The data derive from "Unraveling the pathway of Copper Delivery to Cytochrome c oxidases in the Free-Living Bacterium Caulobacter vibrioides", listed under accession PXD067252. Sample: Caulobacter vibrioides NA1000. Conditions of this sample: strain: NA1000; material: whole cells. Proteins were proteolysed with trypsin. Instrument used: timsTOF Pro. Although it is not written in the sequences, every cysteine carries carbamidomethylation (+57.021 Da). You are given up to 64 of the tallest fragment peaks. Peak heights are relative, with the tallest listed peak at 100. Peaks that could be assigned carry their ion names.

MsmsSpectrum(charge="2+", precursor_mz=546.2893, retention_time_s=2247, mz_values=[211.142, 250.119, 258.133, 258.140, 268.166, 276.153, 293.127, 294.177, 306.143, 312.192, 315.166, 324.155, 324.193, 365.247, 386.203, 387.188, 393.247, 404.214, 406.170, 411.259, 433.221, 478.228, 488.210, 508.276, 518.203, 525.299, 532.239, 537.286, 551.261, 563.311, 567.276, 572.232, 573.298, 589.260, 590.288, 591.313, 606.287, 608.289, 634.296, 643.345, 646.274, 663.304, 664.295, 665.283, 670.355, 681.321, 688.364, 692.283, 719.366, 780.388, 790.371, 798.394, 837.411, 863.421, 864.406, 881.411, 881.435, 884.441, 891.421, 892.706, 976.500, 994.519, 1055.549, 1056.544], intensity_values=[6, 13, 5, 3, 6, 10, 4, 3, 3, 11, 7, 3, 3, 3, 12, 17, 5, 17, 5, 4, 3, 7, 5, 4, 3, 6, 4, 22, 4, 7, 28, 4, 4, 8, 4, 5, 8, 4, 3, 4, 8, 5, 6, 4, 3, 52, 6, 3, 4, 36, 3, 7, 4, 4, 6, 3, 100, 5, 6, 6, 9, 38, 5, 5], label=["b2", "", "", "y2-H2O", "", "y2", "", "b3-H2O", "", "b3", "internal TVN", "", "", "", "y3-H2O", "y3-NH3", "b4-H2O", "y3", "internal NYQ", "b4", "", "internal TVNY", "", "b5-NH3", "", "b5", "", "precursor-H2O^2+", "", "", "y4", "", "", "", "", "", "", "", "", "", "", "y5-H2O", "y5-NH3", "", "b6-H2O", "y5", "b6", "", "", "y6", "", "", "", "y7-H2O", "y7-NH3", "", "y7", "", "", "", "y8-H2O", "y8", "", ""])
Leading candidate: PLTVNYQEK (confidence 99%)
Matched intensity: 72%
Backbone bonds with an ion: 7 of 8
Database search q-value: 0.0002
Protein: Polyribonucleotide nucleotidyltransferase (pnp, B8GWZ0)
Residues: 58-66
Species: Caulobacter vibrioides
Measured neutral mass: 1090.564 Da